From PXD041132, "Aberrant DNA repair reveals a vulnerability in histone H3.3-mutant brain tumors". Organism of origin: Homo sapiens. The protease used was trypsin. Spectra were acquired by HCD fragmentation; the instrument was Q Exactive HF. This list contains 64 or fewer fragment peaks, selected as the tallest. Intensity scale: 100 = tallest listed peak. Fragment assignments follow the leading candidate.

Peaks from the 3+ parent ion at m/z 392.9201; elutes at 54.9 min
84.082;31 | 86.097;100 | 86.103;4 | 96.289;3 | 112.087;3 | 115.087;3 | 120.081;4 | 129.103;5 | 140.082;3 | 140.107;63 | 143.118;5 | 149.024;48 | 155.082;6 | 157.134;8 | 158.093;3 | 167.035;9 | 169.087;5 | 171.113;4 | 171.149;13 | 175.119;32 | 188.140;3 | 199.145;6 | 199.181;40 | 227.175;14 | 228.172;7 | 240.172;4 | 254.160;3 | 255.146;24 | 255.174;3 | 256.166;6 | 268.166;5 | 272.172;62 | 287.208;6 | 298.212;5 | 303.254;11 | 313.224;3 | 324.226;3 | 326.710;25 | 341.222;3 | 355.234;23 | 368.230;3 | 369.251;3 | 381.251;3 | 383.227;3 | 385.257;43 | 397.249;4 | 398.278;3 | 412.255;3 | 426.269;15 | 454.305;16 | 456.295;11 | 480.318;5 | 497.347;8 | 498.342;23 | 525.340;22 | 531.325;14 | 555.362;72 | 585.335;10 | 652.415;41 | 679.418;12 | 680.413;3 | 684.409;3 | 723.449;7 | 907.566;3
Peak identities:
175.119 → y1 +R
272.172 → y2 +P
385.257 → y3 +I
498.342 → y4 +I
555.362 → y5 +G
652.415 → y6 +P
326.710 → y6++
723.449 → y7 +A
907.566 → y8 +K(prop)
454.305 → b4
525.340 → b5 +A
679.418 → b7 +PG
158.093 → y1-NH3
254.160 → y2-H2O
255.146 → y2-NH3
368.230 → y3-NH3
129.103 → a2
497.347 → a5
143.118 → int. GL-CO
155.082 → int. PG
171.113 → int. GL
199.181 → int. II-CO
227.175 → int. II
228.172 → int. K(prop)A-CO
256.166 → int. K(prop)A
268.166 → int. PGI
298.212 → int. LK(prop)
324.226 → int. IIP
355.234 → int. GLK(prop)
369.251 → int. LK(prop)A
381.251 → int. PGII
426.269 → int. GLK(prop)A
86.097 → immonium L/I
112.087 → immonium R-NH3
Peptide: VGLK(prop)APGIIPR, probability 85% / anything else, probability 15%
Chemical formula: C55H97N15O13; Monoisotopic mass: 1175.7390 Da; Explained intensity: 69%; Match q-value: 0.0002; From protein: ATP synthase F(1) complex subunit alpha, mitochondrial (ATP5F1A, P25705); Residues: 172-182; Taxon: Homo sapiens; Residues whose order the peaks leave open: V1-L3